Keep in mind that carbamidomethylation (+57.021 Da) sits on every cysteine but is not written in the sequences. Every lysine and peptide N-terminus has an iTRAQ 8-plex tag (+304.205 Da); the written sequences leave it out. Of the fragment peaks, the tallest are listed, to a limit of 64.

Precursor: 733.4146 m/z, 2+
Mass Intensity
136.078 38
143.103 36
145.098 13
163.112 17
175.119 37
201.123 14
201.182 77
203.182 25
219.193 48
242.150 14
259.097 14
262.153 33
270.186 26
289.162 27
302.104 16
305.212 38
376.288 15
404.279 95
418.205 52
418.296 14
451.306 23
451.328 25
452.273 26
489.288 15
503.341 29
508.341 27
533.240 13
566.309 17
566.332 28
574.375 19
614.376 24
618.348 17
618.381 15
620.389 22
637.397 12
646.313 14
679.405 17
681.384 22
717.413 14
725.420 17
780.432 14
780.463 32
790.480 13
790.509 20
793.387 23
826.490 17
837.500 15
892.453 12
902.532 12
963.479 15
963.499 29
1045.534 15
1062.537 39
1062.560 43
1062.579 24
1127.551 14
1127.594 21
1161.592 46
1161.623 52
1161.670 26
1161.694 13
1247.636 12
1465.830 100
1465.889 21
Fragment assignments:
mz,ion
175.119,y1 +R
289.162,y2 +N
418.205,y3 +E
533.240,y4 +D
646.313,y5 +I
793.387,y6 +F
892.453,y7 +V
963.499,y8 +A
1062.560,y9 +V
404.279,b1 +V
503.341,b2 +V
1045.534,y9-NH3
376.288,a1
1465.830,parent
305.212,whole tag
Assignment: VVAVFIDENR
Assignment confidence: near certain, 99%
Other possibilities: none
PTMs: only the fixed ones
Calculated mass: 1464.8243 Da
Matched intensity: 32%
Neutral mass: 1464.815 Da
Order not shown by the fragments: none

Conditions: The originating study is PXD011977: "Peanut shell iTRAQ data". The sample material stems from Arachis hypogaea. Conditions of this sample: run type: fraction series; material: shell; extract: high-pH reversed-phase peptide fraction; itraq channels: mixed treatment conditions. The digesting enzyme was trypsin. Tandem mass spectra were obtained on TripleTOF 5600.